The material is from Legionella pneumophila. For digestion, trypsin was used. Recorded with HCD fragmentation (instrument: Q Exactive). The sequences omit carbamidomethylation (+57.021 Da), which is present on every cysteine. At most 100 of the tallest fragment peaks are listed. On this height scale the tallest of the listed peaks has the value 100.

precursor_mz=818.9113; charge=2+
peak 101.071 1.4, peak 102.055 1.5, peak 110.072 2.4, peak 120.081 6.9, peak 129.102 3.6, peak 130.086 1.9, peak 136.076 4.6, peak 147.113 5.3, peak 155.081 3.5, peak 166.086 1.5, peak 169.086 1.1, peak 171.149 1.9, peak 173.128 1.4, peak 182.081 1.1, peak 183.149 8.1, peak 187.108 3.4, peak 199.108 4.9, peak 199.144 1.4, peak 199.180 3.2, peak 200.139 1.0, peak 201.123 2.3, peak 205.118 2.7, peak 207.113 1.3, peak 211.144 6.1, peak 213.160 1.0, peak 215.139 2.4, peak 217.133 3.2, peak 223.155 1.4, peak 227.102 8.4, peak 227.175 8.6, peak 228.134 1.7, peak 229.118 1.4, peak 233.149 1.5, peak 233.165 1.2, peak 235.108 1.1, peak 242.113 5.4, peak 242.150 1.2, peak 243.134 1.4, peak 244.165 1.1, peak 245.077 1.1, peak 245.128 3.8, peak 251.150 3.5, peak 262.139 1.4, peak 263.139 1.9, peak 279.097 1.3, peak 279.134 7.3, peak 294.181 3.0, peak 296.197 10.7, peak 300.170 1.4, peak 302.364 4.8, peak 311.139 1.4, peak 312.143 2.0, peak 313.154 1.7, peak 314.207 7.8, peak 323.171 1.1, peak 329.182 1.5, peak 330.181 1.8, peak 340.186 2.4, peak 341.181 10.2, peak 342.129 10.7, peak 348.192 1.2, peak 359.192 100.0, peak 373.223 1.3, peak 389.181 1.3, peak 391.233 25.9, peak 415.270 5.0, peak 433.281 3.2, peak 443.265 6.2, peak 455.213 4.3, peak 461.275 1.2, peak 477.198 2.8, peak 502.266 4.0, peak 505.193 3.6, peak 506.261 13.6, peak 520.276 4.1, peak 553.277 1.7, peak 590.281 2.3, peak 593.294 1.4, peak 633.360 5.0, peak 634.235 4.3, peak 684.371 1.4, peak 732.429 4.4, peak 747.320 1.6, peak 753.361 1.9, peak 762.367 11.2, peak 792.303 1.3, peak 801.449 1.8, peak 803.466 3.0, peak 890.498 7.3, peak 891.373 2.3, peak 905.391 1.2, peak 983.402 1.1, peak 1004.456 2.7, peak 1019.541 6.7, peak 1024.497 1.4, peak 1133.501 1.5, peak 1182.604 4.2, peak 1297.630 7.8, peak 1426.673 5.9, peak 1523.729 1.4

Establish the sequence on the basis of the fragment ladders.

Given a precursor m/z of 818.9113 and a charge of 2+, the neutral mass equals 1635.808 Da.

In the y series, reading runs from the C-terminus and begins at water plus a proton (19.018):
y1 147.113: +128.095 = K
y2 294.181: +147.068 = F
y3 391.233: +97.052 = P
y4 520.276: +129.043 = E
y5 633.360: +113.084 = L/I
y6 732.429: +99.069 = V
y7 803.466: +71.037 = A
y8 890.498: +87.032 = S
y9 1019.541: +129.043 = E
y10 1182.604: +163.063 = Y
y11 1297.630: +115.026 = D
y12 1426.673: +129.043 = E
y13 1523.729: +97.056 = P
MH+ minus the last y ion: 113.09 = L/I

b series read N-terminus first; origin at a proton (1.007):
b2 211.144: +210.137 = a gap (could be L/I + P, in either order)
b3 340.186: +129.042 = E
b4 455.213: +115.027 = D
b6 747.320: +292.107 = a gap (could be E + Y, in either order)
b8 905.391: +158.071 = a gap (could be A + S, or G + T, in either order)
b9 1004.456: +99.065 = V

Answer: the peptide is LPEDYESAVLEPFK, with calculated mass 1635.803 Da. These steps cannot tell L from I.

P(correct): 99%
Fragment assignments: 102.06 imm E, 120.08 imm F, 129.10 y1-H2O, 130.09 y1-NH3, 136.08 imm Y, 147.11 y1, 183.15 a2, 211.14 b2, 294.18 y2, 340.19 b3, 342.13 internal-PED, 373.22 y3-H2O, 391.23 y3, 455.21 b4, 502.27 y4-H2O, 505.19 internal-PEDY, 520.28 y4, 633.36 y5, 634.24 internal-PEDYE, 732.43 y6, 747.32 b6, 753.36 y13-H2O^2, 762.37 y13^2, 803.47 y7, 890.50 y8, 905.39 b8, 1004.46 b9, 1019.54 y9, 1182.60 y10, 1297.63 y11, 1426.67 y12, 1523.73 y13